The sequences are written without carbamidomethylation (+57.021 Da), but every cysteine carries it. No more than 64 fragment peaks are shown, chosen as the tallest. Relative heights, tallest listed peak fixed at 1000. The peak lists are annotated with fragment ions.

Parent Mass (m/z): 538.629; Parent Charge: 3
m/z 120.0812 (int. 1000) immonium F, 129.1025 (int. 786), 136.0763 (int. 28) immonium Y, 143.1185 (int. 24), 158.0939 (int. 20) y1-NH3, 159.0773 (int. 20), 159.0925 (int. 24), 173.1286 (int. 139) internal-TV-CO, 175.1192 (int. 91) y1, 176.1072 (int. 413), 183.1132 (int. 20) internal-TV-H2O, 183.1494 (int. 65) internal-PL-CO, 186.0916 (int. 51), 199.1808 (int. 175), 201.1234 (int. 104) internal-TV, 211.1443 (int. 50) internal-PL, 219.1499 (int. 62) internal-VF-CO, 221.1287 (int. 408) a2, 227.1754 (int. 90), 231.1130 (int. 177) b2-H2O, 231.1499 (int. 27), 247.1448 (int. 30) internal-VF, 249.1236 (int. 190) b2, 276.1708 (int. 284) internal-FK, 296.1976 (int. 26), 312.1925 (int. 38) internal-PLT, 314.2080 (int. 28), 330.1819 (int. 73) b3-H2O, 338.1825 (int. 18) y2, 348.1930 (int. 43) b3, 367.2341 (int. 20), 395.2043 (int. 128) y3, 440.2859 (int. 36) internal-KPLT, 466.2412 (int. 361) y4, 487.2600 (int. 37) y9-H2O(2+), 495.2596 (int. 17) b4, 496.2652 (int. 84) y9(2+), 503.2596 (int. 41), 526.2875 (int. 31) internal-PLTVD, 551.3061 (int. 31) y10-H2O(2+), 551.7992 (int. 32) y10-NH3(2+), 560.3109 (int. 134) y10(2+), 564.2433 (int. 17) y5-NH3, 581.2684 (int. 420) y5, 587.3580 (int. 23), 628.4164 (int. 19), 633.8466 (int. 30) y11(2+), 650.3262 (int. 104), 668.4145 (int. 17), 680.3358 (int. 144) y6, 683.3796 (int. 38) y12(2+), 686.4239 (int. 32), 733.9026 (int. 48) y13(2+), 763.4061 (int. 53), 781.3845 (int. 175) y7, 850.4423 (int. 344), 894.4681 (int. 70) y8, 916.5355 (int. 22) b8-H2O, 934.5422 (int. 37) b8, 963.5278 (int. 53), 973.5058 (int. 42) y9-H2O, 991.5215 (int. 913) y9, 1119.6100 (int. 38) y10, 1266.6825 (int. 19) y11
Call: FTVFKPLTVDAGYR [99%]
Modifications: none
Chemical formula: C77H116N18O20
From protein: Porin (GPY51_13845, A0A6L9JKZ2)
Species: Photorhabdus laumondii
Neutral mass: 1612.865 Da
Order taken from the database: none
Probable co-eluting peptide: ILSLFEQAR/2 at m/z 538.81, with 227.1754 b2; 314.2080 b3; 503.2596 y4; 650.3262 y5; 763.4061 y6; 850.4423 y7; 963.5278 y8

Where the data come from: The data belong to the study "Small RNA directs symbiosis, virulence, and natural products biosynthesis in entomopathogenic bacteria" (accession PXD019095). Sample: Photorhabdus laumondii. Peptides were generated by digestion with trypsin. Spectra from Q Exactive.